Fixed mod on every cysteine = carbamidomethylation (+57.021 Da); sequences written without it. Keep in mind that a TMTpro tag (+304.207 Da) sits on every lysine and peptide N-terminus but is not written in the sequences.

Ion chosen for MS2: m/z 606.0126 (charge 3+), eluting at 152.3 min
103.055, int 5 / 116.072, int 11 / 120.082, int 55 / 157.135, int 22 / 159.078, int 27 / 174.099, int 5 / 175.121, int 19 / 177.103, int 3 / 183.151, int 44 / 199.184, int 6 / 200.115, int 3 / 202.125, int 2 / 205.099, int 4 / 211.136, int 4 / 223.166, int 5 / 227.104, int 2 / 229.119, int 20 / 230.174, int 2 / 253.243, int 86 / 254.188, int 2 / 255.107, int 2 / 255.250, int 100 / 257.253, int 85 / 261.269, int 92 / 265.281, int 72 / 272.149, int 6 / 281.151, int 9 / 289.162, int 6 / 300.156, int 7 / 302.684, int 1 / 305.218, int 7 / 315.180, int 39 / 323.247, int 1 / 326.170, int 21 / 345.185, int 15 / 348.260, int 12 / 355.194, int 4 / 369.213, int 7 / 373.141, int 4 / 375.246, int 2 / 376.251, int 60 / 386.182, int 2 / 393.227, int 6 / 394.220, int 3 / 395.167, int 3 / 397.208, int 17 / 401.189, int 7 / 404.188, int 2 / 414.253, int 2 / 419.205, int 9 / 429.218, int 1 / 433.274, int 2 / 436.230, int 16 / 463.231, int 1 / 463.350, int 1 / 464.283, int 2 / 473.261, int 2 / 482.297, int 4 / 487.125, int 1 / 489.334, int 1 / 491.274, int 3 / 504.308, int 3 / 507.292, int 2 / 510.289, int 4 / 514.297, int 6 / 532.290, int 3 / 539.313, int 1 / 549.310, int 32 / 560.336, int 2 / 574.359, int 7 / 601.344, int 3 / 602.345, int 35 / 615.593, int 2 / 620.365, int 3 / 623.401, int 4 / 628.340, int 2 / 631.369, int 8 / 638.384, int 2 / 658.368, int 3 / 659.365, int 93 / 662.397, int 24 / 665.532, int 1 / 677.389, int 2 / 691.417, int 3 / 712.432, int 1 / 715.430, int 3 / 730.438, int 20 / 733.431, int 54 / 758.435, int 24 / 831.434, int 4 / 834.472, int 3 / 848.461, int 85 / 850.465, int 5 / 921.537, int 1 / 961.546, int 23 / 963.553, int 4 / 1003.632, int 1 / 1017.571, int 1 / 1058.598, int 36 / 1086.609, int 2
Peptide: APEGVPIDAIIFGGR, confident
Calculated mass: 1815.0215 Da
Error: -3.1 ppm
Backbone bonds with an ion: 12 of 14
Measured neutral mass: 1815.016 Da
Order taken from the database: P2-E3
Identified fragments:
m/z 120.082: imm(F)
m/z 175.121: y1
m/z 177.103: internal-FG-CO
m/z 205.099: internal-FG
m/z 227.104: internal-PE
m/z 229.119: internal-ID
m/z 289.162: y3
m/z 300.156: internal-IDA
m/z 326.170: internal-PID
m/z 348.260: a1
m/z 376.251: b1
m/z 397.208: internal-PIDA
m/z 419.205: y4-NH3
m/z 436.230: y4
m/z 510.289: internal-PIDAI
m/z 532.290: y5-NH3
m/z 549.310: y5
m/z 602.345: b3
m/z 631.369: a4
m/z 659.365: b4
m/z 662.397: y6
m/z 730.438: a5
m/z 733.431: y7
m/z 758.435: b5
m/z 831.434: y8-NH3
m/z 848.461: y8
m/z 961.546: y9
m/z 1058.598: y10

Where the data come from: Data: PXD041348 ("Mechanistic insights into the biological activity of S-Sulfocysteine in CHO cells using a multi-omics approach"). The sample was sourced from Cricetulus griseus. The sample: run type: fraction series; strain: CHO-K1 GS; material: cells; extract: tryptic peptides, high pH reversed-phase fraction; fraction: fraction 3. Proteins were cut into peptides with trypsin. Data acquired on timsTOF Pro.